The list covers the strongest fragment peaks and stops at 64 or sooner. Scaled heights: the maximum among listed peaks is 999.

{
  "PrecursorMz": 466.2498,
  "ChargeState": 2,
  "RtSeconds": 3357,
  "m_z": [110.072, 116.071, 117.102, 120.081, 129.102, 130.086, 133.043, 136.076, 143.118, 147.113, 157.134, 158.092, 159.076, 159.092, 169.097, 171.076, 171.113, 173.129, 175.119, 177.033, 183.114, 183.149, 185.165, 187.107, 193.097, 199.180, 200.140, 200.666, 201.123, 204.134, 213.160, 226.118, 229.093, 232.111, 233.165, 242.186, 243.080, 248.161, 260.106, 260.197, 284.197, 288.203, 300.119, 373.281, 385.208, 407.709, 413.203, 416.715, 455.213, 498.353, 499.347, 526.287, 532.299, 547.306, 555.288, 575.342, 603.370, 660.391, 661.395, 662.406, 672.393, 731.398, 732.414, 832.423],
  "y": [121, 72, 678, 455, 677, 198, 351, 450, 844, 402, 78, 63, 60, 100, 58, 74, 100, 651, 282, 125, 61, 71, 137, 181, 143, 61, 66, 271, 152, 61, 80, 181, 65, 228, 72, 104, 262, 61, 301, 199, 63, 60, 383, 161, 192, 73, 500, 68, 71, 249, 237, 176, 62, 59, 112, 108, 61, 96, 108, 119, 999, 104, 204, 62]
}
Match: VC[+57.0215]PSDLLK
How sure: 0.99
Modifications: carbamidomethylation on C2
Formula: C40H70N10O13S
Backbone bonds with an ion: 6 of 7
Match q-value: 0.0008
From protein: Uncharacterized protein (GEV33_010353, A0A8J6H5U9)
Location: 1023-1030
Species: Tenebrio molitor
Observed mass: 930.485 Da
Stretches of unproven order: S4-D5
Explained peaks:
y(6) 672.393
y(1)-H2O 129.102
int. PSDL 413.203
y(1) 147.113
int. PSD 300.119
Imm-C(cam) 133.043
b(2) 260.106
a(2) 232.111
y(2) 260.197
y(1)-NH3 130.086
int. PSDLL 526.287
y(3) 373.281
y(5) 575.342
y(2)-H2O 242.186
y(7)-H2O(2+) 407.709
y(7)(2+) 416.715
y(7) 832.423

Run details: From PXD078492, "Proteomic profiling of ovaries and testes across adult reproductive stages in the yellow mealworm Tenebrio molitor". The sample originates from Tenebrio molitor. Sample conditions: material: ovary; time: 1 days post-eclosion. Proteins were proteolysed with trypsin. Instrument: Q Exactive HF; fragmentation: HCD.